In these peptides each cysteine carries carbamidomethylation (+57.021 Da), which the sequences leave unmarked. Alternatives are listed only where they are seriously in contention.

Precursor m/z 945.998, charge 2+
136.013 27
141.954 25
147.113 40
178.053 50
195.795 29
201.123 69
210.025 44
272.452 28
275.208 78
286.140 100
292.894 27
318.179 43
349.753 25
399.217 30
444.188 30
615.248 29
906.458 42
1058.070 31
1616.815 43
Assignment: DLGLSYTRPLQENEKK
Est. probability: 0.90
Could also be: none
Calculated mass: 1889.9847 Da | Matched intensity: 51% | Backbone bonds with an ion: 5 of 15 | Precursor neutral mass: 1889.981 Da
Fragment assignments:
mz,ion
286.140,b3
275.208,y2
201.123,a2
1616.815,b14
906.458,b8
147.113,y1
399.217,b4

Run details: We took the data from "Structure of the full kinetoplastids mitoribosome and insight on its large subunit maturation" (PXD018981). The study covers Leishmania tarentolae and Trypanosoma cruzi cruzi. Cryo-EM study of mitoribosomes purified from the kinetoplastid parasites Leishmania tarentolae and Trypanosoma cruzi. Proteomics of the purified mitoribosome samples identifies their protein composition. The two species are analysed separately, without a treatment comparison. Proteins were cut into peptides with trypsin. The mass spectrometer used was Q Exactive, with HCD as the fragmentation method.